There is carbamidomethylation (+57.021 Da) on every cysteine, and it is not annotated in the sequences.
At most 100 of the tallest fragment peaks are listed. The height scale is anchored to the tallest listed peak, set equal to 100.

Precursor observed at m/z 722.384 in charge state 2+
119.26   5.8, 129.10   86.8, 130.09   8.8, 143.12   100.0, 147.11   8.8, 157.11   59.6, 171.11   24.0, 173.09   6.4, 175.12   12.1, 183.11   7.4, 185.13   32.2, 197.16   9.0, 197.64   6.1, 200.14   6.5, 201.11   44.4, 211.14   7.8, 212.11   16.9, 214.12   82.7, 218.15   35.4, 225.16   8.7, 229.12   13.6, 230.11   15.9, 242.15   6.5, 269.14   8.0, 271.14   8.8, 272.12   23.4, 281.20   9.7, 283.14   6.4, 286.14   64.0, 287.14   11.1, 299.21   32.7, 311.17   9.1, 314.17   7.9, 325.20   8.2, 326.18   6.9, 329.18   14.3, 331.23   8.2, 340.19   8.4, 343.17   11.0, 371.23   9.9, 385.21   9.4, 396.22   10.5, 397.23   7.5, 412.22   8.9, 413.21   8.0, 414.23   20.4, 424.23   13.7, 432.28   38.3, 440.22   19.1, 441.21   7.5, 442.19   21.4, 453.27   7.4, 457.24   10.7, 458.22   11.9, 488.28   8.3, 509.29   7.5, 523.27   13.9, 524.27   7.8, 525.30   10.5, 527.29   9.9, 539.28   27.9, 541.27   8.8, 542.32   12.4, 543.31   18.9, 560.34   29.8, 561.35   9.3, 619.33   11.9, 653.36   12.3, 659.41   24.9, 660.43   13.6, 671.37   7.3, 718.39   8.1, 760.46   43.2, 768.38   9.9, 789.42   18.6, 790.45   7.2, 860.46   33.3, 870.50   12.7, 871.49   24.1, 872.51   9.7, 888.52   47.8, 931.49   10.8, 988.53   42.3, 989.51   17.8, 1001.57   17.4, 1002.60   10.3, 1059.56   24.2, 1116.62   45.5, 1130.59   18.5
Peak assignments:
- y(1)-H2O, 157.11
- y(10), 988.53
- y(8), 860.46
- b(2), 185.13
- y(11), 1059.56
- y(7), 789.42
- y(12), 1130.59
- y(1), 175.12
- y(5), 619.33
- y(2)-NH3, 287.14
- y(9), 931.49
- b(4), 385.21
- y(4), 488.28
- y(6), 718.39
- b(3), 314.17
Top hit: IAEAAGAAAVMALER
Posterior probability: 0.90
Modifications: none
Chemical formula: C61H106N18O20S
Explained intensity: 18%
Cleavages seen: 11 of 14
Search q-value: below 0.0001
Neutral mass: 1442.753 Da
Residues the ladder does not order: I1-A2, A12-E14
Looks chimeric with: GVGIDIQTVQTIAK (2+), giving y(1) 147.11, y(2) 218.15, y(3) 331.23, y(4) 432.28, y(5) 560.34, y(7) 760.46, y(8) 888.52, y(10) 1116.62

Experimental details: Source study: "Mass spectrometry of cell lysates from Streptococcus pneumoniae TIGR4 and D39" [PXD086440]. Organisms in this study: Streptococcus pneumoniae TIGR4 and Streptococcus pneumoniae D39. For digestion, trypsin was used. Instrument used: Q Exactive HF.